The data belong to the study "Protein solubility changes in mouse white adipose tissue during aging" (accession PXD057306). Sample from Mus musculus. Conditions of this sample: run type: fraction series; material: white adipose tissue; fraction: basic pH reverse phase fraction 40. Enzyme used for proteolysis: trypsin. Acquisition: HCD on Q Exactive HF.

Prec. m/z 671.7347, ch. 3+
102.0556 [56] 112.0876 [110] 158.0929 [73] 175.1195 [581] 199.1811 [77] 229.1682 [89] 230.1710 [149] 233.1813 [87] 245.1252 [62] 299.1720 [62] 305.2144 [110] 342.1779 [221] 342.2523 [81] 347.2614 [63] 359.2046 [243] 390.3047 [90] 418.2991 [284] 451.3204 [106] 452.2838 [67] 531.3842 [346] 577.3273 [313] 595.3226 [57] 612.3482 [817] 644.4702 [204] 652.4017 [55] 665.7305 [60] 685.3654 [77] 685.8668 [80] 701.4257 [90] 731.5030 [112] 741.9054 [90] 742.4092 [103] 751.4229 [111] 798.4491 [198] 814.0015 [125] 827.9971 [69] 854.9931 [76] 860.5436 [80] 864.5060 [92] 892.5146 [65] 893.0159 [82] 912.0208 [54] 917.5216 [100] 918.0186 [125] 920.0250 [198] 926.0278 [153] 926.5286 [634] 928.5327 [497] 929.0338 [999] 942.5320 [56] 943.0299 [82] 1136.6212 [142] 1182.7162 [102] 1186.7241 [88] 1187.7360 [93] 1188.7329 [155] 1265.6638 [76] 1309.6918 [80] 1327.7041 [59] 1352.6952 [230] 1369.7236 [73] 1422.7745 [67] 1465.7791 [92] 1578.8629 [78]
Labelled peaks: 102.0556 [imm E], 112.0876 [imm R-NH3], 158.0929 [y1-NH3+], 175.1195 [y1+], 245.1252 [y2-NH3+], 305.2144 [whole tag], 342.1779 [y3-NH3+], 359.2046 [y3+], 390.3047 [a1+], 418.2991 [b1+], 531.3842 [b2+], 577.3273 [y11++], 595.3226 [y6-NH3+], 612.3482 [y6+], 644.4702 [b3+], 665.7305 [prec-H2O+++], 685.3654 [y13++], 685.8668 [y13++ M+1], 701.4257 [b10++], 731.5030 [b4+], 741.9054 [y14++], 742.4092 [y14++ M+1], 751.4229 [y7-NH3+], 798.4491 [y15++], 827.9971 [b13++], 860.5436 [b5+], 864.5060 [y8-NH3+], 1136.6212 [y11-NH3+], 1265.6638 [y12-NH3+], 1352.6952 [y13-NH3+], 1369.7236 [y13+], 1465.7791 [y14-NH3+], 1578.8629 [y15-NH3+]
Possible sequences: {"[+304.2071]-LLISEGNTLRPGVPSR": "99%"}
Explained intensity: 53%; Backbone bonds with an ion: 8 of 15; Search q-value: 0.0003; Observed mass: 2012.182 Da; Residues the ladder does not order: G6-R10, P11-V13, P14-S15